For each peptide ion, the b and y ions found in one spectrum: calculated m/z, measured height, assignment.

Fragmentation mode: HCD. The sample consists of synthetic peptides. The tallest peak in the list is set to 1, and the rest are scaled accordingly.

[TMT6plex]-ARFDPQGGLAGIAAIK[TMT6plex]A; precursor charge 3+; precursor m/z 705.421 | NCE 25
360.206 <1.00> b4++ / 447.313 <0.13> y2 / 560.397 <0.10> y3
586.325 <0.10> b9++ / 621.843 <0.16> b10++ / 631.434 <0.16> y4
650.354 <0.13> b11++ / 698.430 <0.06> y13++ / 702.471 <0.23> y5
706.896 <0.23> b12++ / 719.404 <0.06> b4 / 742.415 <0.16> b13++
777.933 <0.10> b14++ / 872.577 <0.06> y7 / 1395.852 <0.10> y13

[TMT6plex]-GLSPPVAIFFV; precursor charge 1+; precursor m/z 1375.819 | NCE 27
287.192 <0.04> b1 / 400.276 <0.12> b2 / 487.308 <0.58> b3
780.482 <0.46> b6 / 851.519 <0.84> b7 / 889.518 <0.98> y8
964.603 <1.00> b8 / 976.550 <0.13> y9 / 1111.671 <0.57> b9
1258.740 <0.40> b10

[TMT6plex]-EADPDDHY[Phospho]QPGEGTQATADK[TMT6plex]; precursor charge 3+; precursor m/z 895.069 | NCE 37
359.213 <0.09> b1 / 376.276 <0.46> y1 / 430.250 <0.07> b2
491.303 <0.15> y2 / 505.225 <0.39> b7++ / 545.277 <1.00> b3
562.340 <0.17> y3 / 626.740 <0.43> b8++ / 652.338 <0.13> y11++
663.387 <0.26> y4 / 690.769 <0.34> b9++ / 734.425 <0.24> y5
757.357 <0.19> b5 / 767.806 <0.02> b11++ / 832.327 <0.03> b12++
862.483 <0.10> y6 / 872.383 <0.51> b6 / 963.531 <0.05> y7
975.391 <0.01> b15++ / 1009.442 <0.10> b7 / 1020.552 <0.14> y8
1069.965 <0.02> y17++ / 1149.595 <0.03> y9 / 1206.616 <0.06> y10
1252.472 <0.03> b8 / 1303.669 <0.24> y11 / 1380.531 <0.05> b9

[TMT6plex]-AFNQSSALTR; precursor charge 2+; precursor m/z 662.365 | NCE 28
175.119 <0.99> y1 / 276.167 <0.17> y2 / 301.207 <1.00> b1
448.276 <0.44> b2 / 547.320 <0.12> y5 / 562.319 <0.26> b3
634.352 <0.31> y6 / 690.377 <0.36> b4 / 762.410 <0.16> y7
777.409 <0.27> b5 / 864.441 <0.25> b6 / 876.453 <0.44> y8
935.478 <0.66> b7 / 1023.522 <0.78> y9 / 1048.562 <0.50> b8
1149.610 <0.51> b9

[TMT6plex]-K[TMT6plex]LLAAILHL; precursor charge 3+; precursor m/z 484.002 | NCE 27
269.161 <0.24> y2 / 294.218 <0.01> b1++ / 350.760 <0.01> b2++
382.245 <0.03> y3 / 407.302 <0.03> b3++ / 442.820 <0.03> b4++
478.339 <0.31> b5++ / 534.881 <0.66> b6++ / 591.423 <1.00> b7++
659.952 <0.02> b8++

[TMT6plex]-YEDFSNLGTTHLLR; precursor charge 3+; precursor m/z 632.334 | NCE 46
175.119 <0.25> y1 / 269.677 <0.06> y4++ / 288.203 <0.08> y2
320.200 <0.01> y5++ / 393.234 <0.15> b1 / 401.287 <0.14> y3
522.276 <0.20> b2 / 538.346 <0.11> y4 / 637.303 <1.00> b3
639.394 <0.07> y5 / 740.441 <0.05> y6 / 784.371 <0.15> b4
797.463 <0.17> y7 / 871.404 <0.09> b5 / 910.547 <0.03> y8
985.446 <0.08> b6 / 1024.590 <0.01> y9

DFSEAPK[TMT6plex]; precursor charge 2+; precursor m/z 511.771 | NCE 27
263.103 <0.13> b2 / 350.135 <0.07> b3 / 376.276 <0.05> y1
380.724 <0.02> y5++ / 473.328 <1.00> y2 / 479.177 <0.05> b4
544.366 <0.24> y3 / 550.214 <0.07> b5 / 673.408 <0.06> y4
760.440 <0.10> y5

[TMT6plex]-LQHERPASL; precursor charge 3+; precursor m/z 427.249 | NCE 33
110.071 <0.81> imm H / 132.102 <0.59> y1 / 219.134 <0.30> y2
304.690 <0.19> b3++ / 343.254 <0.51> b1 / 369.211 <0.16> b4++
387.224 <0.09> y4 / 405.217 <0.25> y7++ / 447.261 <0.42> b5++
471.313 <1.00> b2 / 495.788 <0.12> b6++ / 531.306 <0.71> b7++
543.325 <0.31> y5 / 574.822 <0.67> b8++ / 608.372 <0.10> b3
672.367 <0.55> y6 / 737.414 <0.06> b4 / 809.426 <0.14> y7

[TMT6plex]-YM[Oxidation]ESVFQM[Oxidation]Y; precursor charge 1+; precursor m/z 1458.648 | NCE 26
329.117 <0.03> y2 / 393.234 <0.09> b1 / 457.175 <0.04> y3
540.269 <0.10> b2 / 604.244 <0.04> y4 / 669.312 <0.24> b3
703.312 <0.02> y5 / 756.344 <0.36> b4 / 855.412 <1.00> b5
1002.480 <0.75> b6 / 1130.539 <0.88> b7 / 1277.574 <0.36> b8

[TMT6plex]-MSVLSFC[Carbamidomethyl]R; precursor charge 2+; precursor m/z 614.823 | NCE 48
175.119 <0.65> y1 / 335.150 <0.12> y2 / 361.211 <0.48> b1
448.243 <1.00> b2 / 482.218 <0.07> y3 / 547.311 <0.81> b3
569.250 <0.10> y4 / 660.395 <0.40> b4 / 682.334 <0.07> y5
747.427 <0.18> b5 / 781.403 <0.04> y6 / 868.435 <0.07> y7

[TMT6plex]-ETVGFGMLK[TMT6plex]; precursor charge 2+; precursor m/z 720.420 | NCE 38
359.213 <0.82> b1 / 376.276 <1.00> y1 / 460.260 <0.91> b2
489.360 <0.50> y2 / 541.318 <0.07> y8++ / 559.329 <0.46> b3
616.350 <0.48> b4 / 620.400 <0.15> y3 / 677.422 <0.55> y4
763.419 <0.31> b5 / 820.440 <0.47> b6 / 824.490 <0.29> y5
881.512 <0.85> y6 / 951.481 <0.38> b7 / 980.580 <0.29> y7
1064.565 <0.24> b8 / 1081.628 <0.36> y8

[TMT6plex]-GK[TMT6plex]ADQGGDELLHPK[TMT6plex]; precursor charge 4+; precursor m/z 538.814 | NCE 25
305.697 <0.25> y3++ / 415.760 <0.17> b4++ / 473.328 <1.00> y2
483.303 <0.08> y6++ / 560.642 <0.75> b12+++ / 594.325 <0.17> b8++
610.387 <0.08> y3 / 658.846 <0.25> b9++ / 715.388 <0.42> b10++
771.930 <0.92> b11++

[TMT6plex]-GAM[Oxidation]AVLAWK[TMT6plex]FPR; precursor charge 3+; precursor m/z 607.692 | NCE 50
120.081 <0.45> imm F / 175.119 <0.71> y1 / 272.172 <0.63> y2
287.192 <0.59> b1 / 358.229 <1.00> b2 / 419.240 <0.29> y3
481.792 <0.07> y5++ / 505.264 <0.36> b3 / 517.311 <0.32> y6++
573.853 <0.05> y7++ / 576.301 <0.32> b4 / 623.387 <0.07> y8++
658.906 <0.11> y9++ / 675.370 <0.11> b5 / 776.498 <0.18> y4
788.454 <0.05> b6 / 859.491 <0.04> b7 / 962.577 <0.21> y5
1033.615 <0.34> y6 / 1146.698 <0.23> y7 / 1245.767 <0.07> y8